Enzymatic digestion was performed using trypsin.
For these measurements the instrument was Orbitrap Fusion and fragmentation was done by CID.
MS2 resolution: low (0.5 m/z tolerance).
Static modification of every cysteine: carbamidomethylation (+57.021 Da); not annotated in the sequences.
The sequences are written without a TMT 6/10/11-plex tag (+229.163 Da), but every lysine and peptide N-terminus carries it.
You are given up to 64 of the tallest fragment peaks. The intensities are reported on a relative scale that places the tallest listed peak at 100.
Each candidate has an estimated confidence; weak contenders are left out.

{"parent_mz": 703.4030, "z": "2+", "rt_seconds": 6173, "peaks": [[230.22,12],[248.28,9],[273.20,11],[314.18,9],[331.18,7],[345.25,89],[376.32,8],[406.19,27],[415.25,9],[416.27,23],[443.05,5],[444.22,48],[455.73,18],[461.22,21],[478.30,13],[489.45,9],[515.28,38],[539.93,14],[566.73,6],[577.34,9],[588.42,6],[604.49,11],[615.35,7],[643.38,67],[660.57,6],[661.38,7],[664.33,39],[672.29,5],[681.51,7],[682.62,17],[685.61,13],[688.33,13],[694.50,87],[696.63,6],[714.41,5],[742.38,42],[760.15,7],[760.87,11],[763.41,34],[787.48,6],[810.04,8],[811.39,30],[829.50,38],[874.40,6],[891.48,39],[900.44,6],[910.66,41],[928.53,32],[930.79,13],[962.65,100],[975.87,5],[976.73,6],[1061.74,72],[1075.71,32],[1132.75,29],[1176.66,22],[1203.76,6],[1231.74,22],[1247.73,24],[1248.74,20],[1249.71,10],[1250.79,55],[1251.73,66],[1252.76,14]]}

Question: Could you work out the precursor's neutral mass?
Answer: From (m/z − 1.00728) × 2 we get 1404.791 Da.

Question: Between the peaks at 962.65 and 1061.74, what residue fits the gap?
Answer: The interval measures 99.09 and matches valine (V), residue mass 99.07.

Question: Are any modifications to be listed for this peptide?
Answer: No reportable modification.

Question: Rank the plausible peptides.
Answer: DVAQVSVFGVR
Probability correct: 0.99

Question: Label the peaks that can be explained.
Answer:
y3 331.18
y4 478.30
y5 577.34
y6 664.33
y7 763.41
y8 891.48
y9 962.65
y10 1061.74
b1 345.25
b2 444.22
b3 515.28
b4 643.38
b5 742.38
b6 829.50
b7 928.53
b8 1075.71
b9 1132.75
b10 1231.74
y3-NH3 314.18
y4-NH3 461.22
y8-NH3 874.40
b6-H2O 811.39
a2 416.27
a4 615.35
a5 714.41
a7 900.44
a10 1203.76
p-H2O²⁺ 694.50

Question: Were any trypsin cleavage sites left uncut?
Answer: Zero.

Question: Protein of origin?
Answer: 40S ribosomal protein S24 (PAPYR_10156, A0ABQ8UAR0), residues 75 to 85.

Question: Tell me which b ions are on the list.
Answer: b1, b2, b3, b4, b5, b6, b7, b8, b9 and b10.

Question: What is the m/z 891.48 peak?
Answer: m/z 891.48 is y8: the last 8 residues (QVSVFGVR), charge 1+.